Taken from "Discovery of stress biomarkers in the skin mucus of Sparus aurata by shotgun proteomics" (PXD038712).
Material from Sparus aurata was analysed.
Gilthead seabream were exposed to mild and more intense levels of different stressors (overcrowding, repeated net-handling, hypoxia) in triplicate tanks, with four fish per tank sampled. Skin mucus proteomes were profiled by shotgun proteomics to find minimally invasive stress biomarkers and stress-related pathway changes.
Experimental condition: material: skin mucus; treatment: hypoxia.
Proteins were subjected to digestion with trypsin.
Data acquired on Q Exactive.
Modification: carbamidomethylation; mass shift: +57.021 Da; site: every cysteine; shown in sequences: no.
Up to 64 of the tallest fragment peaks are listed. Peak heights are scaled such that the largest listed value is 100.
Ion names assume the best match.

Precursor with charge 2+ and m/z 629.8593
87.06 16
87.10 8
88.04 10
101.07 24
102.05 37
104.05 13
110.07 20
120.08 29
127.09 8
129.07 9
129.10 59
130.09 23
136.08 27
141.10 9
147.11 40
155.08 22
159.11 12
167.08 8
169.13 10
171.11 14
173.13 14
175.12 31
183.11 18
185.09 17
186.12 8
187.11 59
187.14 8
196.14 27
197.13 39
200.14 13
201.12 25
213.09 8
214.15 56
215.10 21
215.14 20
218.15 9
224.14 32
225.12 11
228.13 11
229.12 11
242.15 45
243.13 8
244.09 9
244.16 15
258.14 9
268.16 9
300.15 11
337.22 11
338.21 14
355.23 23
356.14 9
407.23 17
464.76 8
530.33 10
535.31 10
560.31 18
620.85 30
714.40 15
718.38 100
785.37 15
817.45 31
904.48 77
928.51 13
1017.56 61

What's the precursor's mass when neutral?
The calculation (m/z − 1.00728) × 2 returns 1257.704 Da.

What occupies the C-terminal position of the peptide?
R, arginine.

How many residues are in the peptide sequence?
Number of residues: 12.

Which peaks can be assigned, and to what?
175.12  y1 +R
560.31  y5
718.38  y7 +SA
817.45  y8 +V
904.48  y9 +S
1017.56  y10 +L
242.15  b2 +QL
355.23  b3 +L
224.14  b2-H2O
225.12  b2-NH3
337.22  b3-H2O
338.21  b3-NH3
101.07  a1
214.15  a2
620.85  precursor-H2O(2+)
159.11  int(SV-CO)
171.11  int(GL)
173.13  int(LS-CO)
183.11  int(LS-H2O)
187.11  int(SV)
201.12  int(LS)
258.14  int(VSA)

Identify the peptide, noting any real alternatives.
QLLSVSASGLQR (99%)

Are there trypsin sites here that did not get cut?
None were missed.